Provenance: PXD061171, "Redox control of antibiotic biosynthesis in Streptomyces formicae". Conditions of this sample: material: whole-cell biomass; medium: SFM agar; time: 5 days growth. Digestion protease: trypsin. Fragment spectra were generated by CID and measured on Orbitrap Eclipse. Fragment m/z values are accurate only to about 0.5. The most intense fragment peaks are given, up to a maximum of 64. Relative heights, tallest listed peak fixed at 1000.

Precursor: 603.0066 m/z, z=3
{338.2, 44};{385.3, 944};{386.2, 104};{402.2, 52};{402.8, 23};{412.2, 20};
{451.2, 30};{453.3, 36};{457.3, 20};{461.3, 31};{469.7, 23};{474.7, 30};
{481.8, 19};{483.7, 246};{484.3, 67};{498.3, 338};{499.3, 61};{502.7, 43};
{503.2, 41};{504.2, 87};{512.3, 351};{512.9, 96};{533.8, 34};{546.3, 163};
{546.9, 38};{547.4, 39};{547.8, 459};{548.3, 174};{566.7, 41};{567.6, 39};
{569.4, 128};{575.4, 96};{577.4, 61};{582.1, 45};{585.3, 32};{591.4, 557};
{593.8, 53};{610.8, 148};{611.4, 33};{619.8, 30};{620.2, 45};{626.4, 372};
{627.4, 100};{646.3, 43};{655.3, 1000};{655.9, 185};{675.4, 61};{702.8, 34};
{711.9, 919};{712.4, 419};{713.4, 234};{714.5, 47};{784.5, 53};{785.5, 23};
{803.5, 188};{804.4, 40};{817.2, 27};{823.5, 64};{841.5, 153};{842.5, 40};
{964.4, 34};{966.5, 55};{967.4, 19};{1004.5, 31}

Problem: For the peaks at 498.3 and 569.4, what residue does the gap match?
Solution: For a gap of 71.1, the match is alanine (A), with residue mass 71.0.

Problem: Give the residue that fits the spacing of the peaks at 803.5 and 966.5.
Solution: The step is 163.0; tyrosine (Y) has residue mass 163.1 and matches it.

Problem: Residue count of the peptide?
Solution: It has 15 residues.

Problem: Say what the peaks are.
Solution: 385.3 y3 | 498.3 y4 | 569.4 y5 | 626.4 y6 | 784.5 y8 | 841.5 y9 | 1004.5 y10 | 546.3 b3 | 675.4 b4 | 803.5 b5 | 966.5 b6 | 483.7 b6^2 | 512.3 b7^2 | 547.8 b8^2 | 591.4 b9^2 | 619.8 b10^2 | 655.3 b11^2 | 711.9 b12^2 | 823.5 y9-H2O | 610.8 b10-H2O^2 | 386.2 y3 iso1 | 499.3 y4 iso1 | 627.4 y6 iso1 | 804.4 b5 iso1 | 842.5 y9 iso1 | 967.4 b6 iso1

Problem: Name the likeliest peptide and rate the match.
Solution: [TMTpro]-GALEQYGASGALPLR - confident

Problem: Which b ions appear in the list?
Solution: b3, b4, b5, b6, b7, b8, b9, b10, b11 and b12.

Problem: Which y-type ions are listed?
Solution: y3, y4, y5, y6, y8, y9 and y10.

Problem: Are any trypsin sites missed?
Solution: None present.